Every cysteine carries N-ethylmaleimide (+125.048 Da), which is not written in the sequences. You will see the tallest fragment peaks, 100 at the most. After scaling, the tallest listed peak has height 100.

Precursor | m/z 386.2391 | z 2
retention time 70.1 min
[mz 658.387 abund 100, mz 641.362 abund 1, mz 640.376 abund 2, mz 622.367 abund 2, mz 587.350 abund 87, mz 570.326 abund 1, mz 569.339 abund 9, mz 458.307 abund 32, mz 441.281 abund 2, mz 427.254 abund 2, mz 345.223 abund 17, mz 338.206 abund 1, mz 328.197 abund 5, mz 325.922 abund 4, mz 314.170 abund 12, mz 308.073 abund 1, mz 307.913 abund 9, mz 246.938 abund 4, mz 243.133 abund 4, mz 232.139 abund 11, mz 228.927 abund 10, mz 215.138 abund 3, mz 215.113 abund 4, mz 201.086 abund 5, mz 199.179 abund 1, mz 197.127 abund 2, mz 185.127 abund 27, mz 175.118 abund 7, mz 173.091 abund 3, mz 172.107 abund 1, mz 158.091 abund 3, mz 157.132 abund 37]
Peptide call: IAELLGR (95%)
Explained intensity: 91%; Precursor neutral mass: 770.464 Da
Labelled peaks: 658.39 = y6, 587.35 = y5, 157.13 = a2, 458.31 = y4, 185.13 = b2, 345.22 = y3, 314.17 = b3, 232.14 = y2, 569.34 = y5-H2O, 175.12 = y1, 201.09 = int. AE, 328.20 = y3-NH3, 215.11 = y2-NH3, 243.13 = int. EL, 158.09 = y1-NH3, 173.09 = int. AE-CO, 215.14 = int. EL-CO, 640.38 = y6-H2O, 441.28 = y4-NH3, 427.25 = b4, 570.33 = y5-NH3, 641.36 = y6-NH3

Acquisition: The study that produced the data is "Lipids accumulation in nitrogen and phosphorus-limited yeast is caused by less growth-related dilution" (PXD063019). Organisms in this study: Yarrowia lipolytica and Rhodotorula toruloides. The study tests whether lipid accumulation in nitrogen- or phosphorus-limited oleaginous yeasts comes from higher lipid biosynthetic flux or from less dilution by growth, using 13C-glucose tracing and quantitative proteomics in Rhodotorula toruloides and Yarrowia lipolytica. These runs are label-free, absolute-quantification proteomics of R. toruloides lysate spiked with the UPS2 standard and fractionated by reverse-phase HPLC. Sample details: strain: IFO0880; material: cells; method: label-free data-dependent acquisition, Orbitrap Fusion Lumos. Digestion protease: trypsin. The data were collected using HCD fragmentation.